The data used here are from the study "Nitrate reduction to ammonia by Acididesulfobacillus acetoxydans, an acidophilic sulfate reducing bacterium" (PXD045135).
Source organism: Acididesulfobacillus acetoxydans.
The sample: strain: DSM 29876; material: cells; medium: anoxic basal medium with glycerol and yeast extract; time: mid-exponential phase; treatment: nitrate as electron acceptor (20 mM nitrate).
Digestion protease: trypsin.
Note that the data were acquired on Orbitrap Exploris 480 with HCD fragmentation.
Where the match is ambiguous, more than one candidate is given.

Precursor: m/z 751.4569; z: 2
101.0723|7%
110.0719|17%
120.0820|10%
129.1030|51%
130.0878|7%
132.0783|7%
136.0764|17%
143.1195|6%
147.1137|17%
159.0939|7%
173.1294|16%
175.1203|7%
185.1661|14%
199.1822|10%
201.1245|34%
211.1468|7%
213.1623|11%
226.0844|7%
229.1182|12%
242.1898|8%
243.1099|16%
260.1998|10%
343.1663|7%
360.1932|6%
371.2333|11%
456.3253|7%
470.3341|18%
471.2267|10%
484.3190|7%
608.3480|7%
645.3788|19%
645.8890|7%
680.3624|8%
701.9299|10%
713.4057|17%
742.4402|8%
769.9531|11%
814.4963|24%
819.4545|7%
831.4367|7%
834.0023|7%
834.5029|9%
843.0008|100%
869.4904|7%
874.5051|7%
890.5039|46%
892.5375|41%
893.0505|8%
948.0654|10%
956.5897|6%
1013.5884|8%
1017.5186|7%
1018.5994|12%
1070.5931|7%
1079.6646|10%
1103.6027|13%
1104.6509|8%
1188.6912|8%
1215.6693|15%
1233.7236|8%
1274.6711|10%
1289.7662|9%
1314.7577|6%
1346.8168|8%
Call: VLTGLKPLGAEYLK, very strong, 99%
Chemical formula: C71H120N16O19
Explained intensity: 34%
Cleavages seen: 10 of 13
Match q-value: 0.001
Taxon: Acididesulfobacillus acetoxydans
Precursor neutral mass: 1500.899 Da
Order not fixed by the main ion series: P7-L8, G9-E11
What each peak is:
* 147.1137 = y1 +K
* 260.1998 = y2 +L
* 680.3624 = y6
* 890.5039 = y8 +PL
* 1018.5994 = y9 +K
* 1188.6912 = y11 +GL
* 1289.7662 = y12 +T
* 645.3788 = y12^2
* 701.9299 = y13^2 +L
* 213.1623 = b2 +VL
* 371.2333 = b4 +TG
* 484.3190 = b5 +L
* 1079.6646 = b11
* 129.1030 = y1-H2O
* 130.0878 = y1-NH3
* 242.1898 = y2-H2O
* 185.1661 = a2
* 456.3253 = a5
* 742.4402 = p-H2O^2
* 136.0764 = imm(Y)